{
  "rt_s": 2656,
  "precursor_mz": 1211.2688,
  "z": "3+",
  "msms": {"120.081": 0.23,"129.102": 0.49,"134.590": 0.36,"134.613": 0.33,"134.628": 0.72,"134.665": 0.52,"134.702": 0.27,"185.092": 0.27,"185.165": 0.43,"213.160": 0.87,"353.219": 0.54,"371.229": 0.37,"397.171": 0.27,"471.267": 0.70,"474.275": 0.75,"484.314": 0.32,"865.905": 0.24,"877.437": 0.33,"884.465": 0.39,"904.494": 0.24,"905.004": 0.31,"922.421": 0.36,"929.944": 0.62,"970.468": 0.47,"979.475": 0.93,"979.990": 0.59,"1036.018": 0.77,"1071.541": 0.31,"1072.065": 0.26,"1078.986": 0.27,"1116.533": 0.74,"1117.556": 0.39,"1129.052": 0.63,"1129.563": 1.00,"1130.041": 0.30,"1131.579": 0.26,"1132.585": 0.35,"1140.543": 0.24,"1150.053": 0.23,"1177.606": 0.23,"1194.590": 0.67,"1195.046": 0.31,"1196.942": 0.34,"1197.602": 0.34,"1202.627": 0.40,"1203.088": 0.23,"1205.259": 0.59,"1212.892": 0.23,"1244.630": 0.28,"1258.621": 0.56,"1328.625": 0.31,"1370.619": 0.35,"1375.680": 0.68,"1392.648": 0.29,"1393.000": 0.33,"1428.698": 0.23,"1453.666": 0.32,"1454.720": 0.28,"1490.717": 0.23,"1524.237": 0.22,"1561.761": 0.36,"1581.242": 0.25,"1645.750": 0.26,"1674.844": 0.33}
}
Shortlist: {"GRENAHQELGYDVFNKVIADMKTMAQVDQAPR": 0.90}
PTMs: none; Molecular formula: C155H247N47O50S2; Theoretical neutral mass: 3630.7671 Da; Error: +4.8 ppm; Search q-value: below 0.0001; Protein match: Translation initiation factor IF-3 (infC, B2UMJ5); Protein positions: 138-169; Measured neutral mass: 3630.785 Da
Identified fragments: y4 (471.267) | y8 (884.465) | y10 (1116.533) | y11 (1244.630) | y12 (1375.680) | y13 (1490.717) | y14 (1561.761) | y15 (1674.844) | y20^2 (1131.579) | b8 (922.421) | b12 (1370.619) | b15^2 (865.905) | b16^2 (929.944) | b17^2 (979.475) | b18^2 (1036.018) | b19^2 (1071.541) | b20^2 (1129.052) | b21^2 (1194.590) | b22^2 (1258.621) | b28^2 (1581.242) | b17-18^2 (970.468) | precursor-18^3 (1205.259) | VI-28 internal (185.165) | VI internal (213.160) | F immonium (120.081) | b20^2 iso1 (1129.563)

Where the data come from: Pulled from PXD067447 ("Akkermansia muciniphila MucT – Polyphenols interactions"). Sampled organism(s): Akkermansia muciniphila ATCC BAA-835. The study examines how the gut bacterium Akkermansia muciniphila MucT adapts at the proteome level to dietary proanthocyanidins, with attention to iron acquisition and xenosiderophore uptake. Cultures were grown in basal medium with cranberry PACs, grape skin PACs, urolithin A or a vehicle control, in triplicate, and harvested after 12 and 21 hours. The sample: strain: MucT (ATCC BAA-835); material: cells; medium: basal medium; treatment: vehicle control; time: 12 h. Peptides were generated by digestion with trypsin. Measured on Orbitrap Exploris 480 (HCD).